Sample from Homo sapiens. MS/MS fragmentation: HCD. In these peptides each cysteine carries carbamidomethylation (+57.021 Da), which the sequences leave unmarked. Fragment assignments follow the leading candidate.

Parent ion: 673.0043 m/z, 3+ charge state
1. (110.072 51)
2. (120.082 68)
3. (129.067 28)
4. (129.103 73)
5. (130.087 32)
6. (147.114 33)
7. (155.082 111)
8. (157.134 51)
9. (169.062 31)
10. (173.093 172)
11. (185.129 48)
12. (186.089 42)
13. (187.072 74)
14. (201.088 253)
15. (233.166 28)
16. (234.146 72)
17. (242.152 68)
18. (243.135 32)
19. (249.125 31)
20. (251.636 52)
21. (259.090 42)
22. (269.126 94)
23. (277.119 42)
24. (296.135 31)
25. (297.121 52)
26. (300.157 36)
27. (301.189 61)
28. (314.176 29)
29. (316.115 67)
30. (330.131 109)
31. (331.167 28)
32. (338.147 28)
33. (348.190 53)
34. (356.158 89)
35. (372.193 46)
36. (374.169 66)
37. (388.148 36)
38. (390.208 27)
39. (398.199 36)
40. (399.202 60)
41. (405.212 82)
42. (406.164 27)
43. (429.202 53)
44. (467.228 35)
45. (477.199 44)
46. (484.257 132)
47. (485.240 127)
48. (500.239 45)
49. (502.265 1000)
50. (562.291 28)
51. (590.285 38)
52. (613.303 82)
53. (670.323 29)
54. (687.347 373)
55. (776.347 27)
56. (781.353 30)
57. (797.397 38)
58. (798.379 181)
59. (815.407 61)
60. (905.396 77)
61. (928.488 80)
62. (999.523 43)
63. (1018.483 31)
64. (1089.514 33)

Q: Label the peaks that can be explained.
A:
- 147.114: y1 +K
- 234.146: y2 +S
- 348.190: y3 +N
- 405.212: y4 +G
- 502.265: y5 +P
- 251.636: y5++
- 687.347: y7 +GQ
- 815.407: y8 +Q
- 928.488: y9 +L
- 999.523: y10 +A
- 201.088: b2 +AE
- 330.131: b3 +E
- 477.199: b4 +F
- 590.285: b5 +L
- 776.347: b7 +GE
- 905.396: b8 +E
- 1018.483: b9 +L
- 1089.514: b10 +A
- 129.103: y1-H2O
- 130.087: y1-NH3
- 331.167: y3-NH3
- 484.257: y5-H2O
- 485.240: y5-NH3
- 613.303: y6-NH3
- 670.323: y7-NH3
- 797.397: y8-H2O
- 798.379: y8-NH3
- 399.202: y8-H2O++
- 173.093: a2
- 562.291: a5
- 155.082: internal-PG
- 157.134: internal-LA-CO
- 169.062: internal-GE-H2O
- 185.129: internal-LA
- 186.089: internal-QG
- 187.072: internal-GE
- 242.152: internal-LQ
- 243.135: internal-EL
- 249.125: internal-EF-CO
- 269.126: internal-PGN
- 277.119: internal-EF
- 300.157: internal-LGE
- 316.115: internal-GEE
- 356.158: internal-PGNS
- 372.193: internal-EFL-H2O
- 390.208: internal-EFL
- 406.164: internal-EEF
- 429.202: internal-LGEE
- 120.082: imm F

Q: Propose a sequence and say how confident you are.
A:
* AEEFLGEELALQGQPGNSK (almost certain, 99%)

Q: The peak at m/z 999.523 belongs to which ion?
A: Ion: y10. m/z: 999.523. Corresponds to the last 10 residues (ALQGQPGNSK), charge 1+.

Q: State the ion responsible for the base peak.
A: The ion y5 accounts for m/z 502.265: the last 5 residues (PGNSK), charge 1+.

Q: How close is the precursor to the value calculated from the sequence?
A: The m/z should be 673.0006 in theory, so the error is +5.5 ppm.

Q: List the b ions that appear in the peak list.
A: b2, b3, b4, b5, b7, b8, b9 and b10.